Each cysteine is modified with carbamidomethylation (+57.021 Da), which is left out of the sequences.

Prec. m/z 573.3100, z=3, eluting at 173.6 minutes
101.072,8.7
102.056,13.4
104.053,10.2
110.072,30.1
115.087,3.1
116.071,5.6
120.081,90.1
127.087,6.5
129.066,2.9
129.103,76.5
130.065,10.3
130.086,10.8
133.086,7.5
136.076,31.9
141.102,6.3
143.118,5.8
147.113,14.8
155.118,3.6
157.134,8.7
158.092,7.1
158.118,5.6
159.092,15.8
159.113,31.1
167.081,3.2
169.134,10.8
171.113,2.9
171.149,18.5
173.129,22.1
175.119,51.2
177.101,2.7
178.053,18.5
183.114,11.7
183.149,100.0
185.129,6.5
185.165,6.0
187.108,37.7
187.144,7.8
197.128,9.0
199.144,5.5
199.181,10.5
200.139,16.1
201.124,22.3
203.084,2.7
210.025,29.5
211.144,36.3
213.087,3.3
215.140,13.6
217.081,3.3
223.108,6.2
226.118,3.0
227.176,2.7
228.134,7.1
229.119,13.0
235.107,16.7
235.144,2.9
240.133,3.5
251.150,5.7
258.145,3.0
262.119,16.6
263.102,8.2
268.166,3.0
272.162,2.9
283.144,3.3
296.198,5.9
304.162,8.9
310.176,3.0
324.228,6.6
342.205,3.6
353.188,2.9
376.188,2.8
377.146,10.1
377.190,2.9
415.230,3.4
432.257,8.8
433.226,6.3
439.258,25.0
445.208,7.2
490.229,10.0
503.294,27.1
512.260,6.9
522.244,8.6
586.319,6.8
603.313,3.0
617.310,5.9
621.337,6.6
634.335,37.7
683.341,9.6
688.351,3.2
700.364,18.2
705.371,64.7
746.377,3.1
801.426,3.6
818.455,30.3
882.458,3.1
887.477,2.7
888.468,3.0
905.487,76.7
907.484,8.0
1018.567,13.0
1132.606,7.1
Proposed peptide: PILDFNISLAMAKER
Probability correct: 0.90
Calculated monoisotopic mass: 1716.9233 Da | Precursor mass error: -8.8 ppm | Matched intensity: 62% | Bonds covered: 13 of 14 | Protein: Na(+)/H(+) exchange regulatory cofactor NHE-RF1 (NHERF1, O14745) | Species: Homo sapiens | Stretches of unproven order: P1-I2
Explained peaks: 175.119 (y_1), 304.162 (y_2), 432.257 (y_3), 503.294 (y_4), 634.335 (y_5), 705.371 (y_6), 353.188 (y_6 2+), 818.455 (y_7), 905.487 (y_8), 1018.567 (y_9), 1132.606 (y_10), 211.144 (b_2), 324.228 (b_3), 439.258 (b_4), 586.319 (b_5), 700.364 (b_6), 158.092 (y_1-NH3), 415.230 (y_3-NH3), 617.310 (y_5-NH3), 688.351 (y_6-NH3), 801.426 (y_7-NH3), 887.477 (y_8-H2O), 888.468 (y_8-NH3), 683.341 (b_6-NH3), 183.149 (a_2), 157.134 (int. LA-CO), 173.129 (int. IS-CO), 183.114 (int. IS-H2O), 185.129 (int. LA), 199.181 (int. IL-CO), 200.139 (int. AK), 201.124 (int. IS), 203.084 (int. AM), 227.176 (int. IL), 228.134 (int. NI), 229.119 (int. LD), 235.107 (int. DF-CO), 240.133 (int. KE-H2O), 258.145 (int. KE), 262.119 (int. FN), 263.102 (int. DF), 272.162 (int. SLA), 342.205 (int. ILD), 376.188 (int. LDF), 377.146 (int. DFN), 490.229 (int. LDFN), 102.056 (imm. E), 104.053 (imm. M), 120.081 (imm. F)

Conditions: The biological material was derived from Homo sapiens. MS/MS fragmentation: HCD.